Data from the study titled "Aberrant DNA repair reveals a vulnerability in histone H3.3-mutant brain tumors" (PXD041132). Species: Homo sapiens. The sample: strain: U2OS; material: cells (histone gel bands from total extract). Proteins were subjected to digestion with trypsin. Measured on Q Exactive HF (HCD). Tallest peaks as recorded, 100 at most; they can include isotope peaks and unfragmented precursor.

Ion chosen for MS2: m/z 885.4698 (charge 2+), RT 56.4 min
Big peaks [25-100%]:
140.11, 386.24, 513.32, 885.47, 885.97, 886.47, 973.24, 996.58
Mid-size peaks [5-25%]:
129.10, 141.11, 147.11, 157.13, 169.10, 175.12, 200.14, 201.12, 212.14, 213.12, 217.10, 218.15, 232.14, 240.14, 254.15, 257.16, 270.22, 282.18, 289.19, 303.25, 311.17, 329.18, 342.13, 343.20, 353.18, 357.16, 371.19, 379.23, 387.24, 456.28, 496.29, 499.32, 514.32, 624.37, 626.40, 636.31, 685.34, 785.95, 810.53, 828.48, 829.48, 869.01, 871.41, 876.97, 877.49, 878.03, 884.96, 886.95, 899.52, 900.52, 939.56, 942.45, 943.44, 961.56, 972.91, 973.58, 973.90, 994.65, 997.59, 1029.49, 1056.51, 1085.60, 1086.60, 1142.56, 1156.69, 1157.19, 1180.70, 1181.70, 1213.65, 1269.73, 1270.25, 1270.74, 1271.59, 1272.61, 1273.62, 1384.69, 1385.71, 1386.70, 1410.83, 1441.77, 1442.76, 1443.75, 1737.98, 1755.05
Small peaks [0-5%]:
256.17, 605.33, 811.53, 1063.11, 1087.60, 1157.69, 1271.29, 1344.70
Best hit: KAEPMQWASLELPAAK
ID confidence: 99%
Alternative assignments: none in contention
Mods: none; Mass error: +3.9 ppm; Explained intensity: 48%; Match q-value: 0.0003; Source protein: Cysteine and histidine-rich domain-containing protein 1 (CHORDC1, Q9UHD1); Precursor neutral mass: 1768.925 Da; Residues the ladder does not order: K1-A2
Peak annotations:
147.11 y1
218.15 y2
289.19 y3
386.24 y4
499.32 y5
828.48 y8
899.52 y9
1085.60 y10
1213.65 y11
1344.70 y12
1441.77 y13
200.14 b2
329.18 b3
685.34 b6
871.41 b7
942.45 b8
1029.49 b9
1142.56 b10
636.31 b11^2
1384.69 b12
129.10 y1-18
201.12 y2-17
311.17 b3-18
876.97 precursor-17^2
885.47 precursor^2
240.14 internal PAA
282.18 internal LPA
357.16 internal PMQ
387.24 y4+i
829.48 y8+i
885.97 precursor^2+i
886.47 precursor^2+2i
900.52 y9+i
1385.71 b12+i
1386.70 b12+2i
1442.76 y13+i
1443.75 y13+2i